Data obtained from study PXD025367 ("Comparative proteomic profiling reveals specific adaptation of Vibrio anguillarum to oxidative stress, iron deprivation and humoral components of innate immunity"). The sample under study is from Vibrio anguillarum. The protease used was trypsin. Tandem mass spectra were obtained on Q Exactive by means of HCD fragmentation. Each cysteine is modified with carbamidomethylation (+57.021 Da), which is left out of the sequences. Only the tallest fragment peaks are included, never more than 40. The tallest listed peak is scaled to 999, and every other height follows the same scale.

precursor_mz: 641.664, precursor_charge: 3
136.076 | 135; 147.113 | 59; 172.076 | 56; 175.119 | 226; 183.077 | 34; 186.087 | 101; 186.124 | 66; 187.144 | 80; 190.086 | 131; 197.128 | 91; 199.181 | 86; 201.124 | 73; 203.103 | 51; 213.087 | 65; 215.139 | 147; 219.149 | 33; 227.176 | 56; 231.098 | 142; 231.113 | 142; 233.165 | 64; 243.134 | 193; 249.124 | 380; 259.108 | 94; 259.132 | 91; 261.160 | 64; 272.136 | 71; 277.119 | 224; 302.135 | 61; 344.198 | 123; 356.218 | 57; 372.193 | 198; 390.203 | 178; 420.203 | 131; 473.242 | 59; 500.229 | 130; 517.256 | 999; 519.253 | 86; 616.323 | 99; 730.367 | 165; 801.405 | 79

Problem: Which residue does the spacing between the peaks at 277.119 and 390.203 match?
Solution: The interval measures 113.084 and matches leucine or isoleucine (L/I), residue mass 113.084.

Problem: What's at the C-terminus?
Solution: R, that is, arginine.

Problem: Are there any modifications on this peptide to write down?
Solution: Nope.

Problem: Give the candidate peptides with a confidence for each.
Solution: EFILEFLTEANVPMNR (confidence 99%)

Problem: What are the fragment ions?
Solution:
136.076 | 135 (?); 147.113 | 59 (?); 172.076 | 56 (?); 175.119 | 226 (y1); 183.077 | 34 (?); 186.087 | 101 (int AN); 186.124 | 66 (?); 187.144 | 80 (int LT-28); 190.086 | 131 (?); 197.128 | 91 (int VP); 199.181 | 86 (int IL-28); 201.124 | 73 (?); 203.103 | 51 (int TE-28); 213.087 | 65 (int TE-18); 215.139 | 147 (int LT); 219.149 | 33 (?); 227.176 | 56 (int IL); 231.098 | 142 (int TE); 231.113 | 142 (?); 233.165 | 64 (int FI-28); 243.134 | 193 (int LE); 249.124 | 380 (a2); 259.108 | 94 (b2-18); 259.132 | 91 (y4^2); 261.160 | 64 (int FI); 272.136 | 71 (y2-17); 277.119 | 224 (b2); 302.135 | 61 (int TEA); 344.198 | 123 (?); 356.218 | 57 (int ILE); 372.193 | 198 (b3-18); 390.203 | 178 (b3); 420.203 | 131 (y3); 473.242 | 59 (?); 500.229 | 130 (y4-17); 517.256 | 999 (y4); 519.253 | 86 (?); 616.323 | 99 (y5); 730.367 | 165 (y6); 801.405 | 79 (y7)